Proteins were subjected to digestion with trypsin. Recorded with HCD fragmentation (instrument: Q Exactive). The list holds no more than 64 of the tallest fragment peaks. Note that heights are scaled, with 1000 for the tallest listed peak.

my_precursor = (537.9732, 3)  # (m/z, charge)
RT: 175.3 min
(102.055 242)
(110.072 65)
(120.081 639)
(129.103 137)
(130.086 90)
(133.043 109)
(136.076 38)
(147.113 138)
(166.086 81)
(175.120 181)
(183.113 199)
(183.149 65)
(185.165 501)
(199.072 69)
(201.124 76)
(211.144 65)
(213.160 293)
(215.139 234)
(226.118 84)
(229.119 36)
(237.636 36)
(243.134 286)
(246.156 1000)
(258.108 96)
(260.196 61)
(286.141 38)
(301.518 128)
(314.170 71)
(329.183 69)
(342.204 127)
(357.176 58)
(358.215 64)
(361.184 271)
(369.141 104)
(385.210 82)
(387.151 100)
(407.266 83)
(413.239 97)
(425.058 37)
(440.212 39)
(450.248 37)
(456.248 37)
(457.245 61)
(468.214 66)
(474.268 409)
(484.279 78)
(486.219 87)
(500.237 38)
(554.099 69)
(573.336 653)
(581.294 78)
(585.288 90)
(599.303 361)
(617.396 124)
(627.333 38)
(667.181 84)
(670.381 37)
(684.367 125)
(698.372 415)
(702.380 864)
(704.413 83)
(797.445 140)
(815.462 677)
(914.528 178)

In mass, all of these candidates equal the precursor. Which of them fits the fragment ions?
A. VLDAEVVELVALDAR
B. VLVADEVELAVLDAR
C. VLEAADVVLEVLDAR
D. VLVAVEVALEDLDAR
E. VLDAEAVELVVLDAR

Answer: C (VLEAADVVLEVLDAR). Series b and y, matched ions: 7 for A, 8 for B, 16 for C, 6 for D and 10 for E.

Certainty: 90%
Fragment assignments: 102.06: imm E; 175.12: y1; 185.17: a2; 201.12: int EV-CO; 213.16: b2; 215.14: int LE-CO; 229.12: int EV; 237.64: y4 2+; 243.13: int LE; 246.16: y2; 258.11: int AAD; 286.14: int ADV; 314.17: int LEA; 342.20: b3; 357.18: int AADV; 361.18: y3; 385.21: int LEAA; 387.15: int EAAD; 413.24: b4; 457.25: y4-NH3; 474.27: y4; 484.28: b5; 573.34: y5; 581.29: b6-H2O; 599.30: b6; 670.38: a7; 684.37: y6-H2O; 698.37: b7; 702.38: y6; 797.45: b8; 815.46: y7; 914.53: y8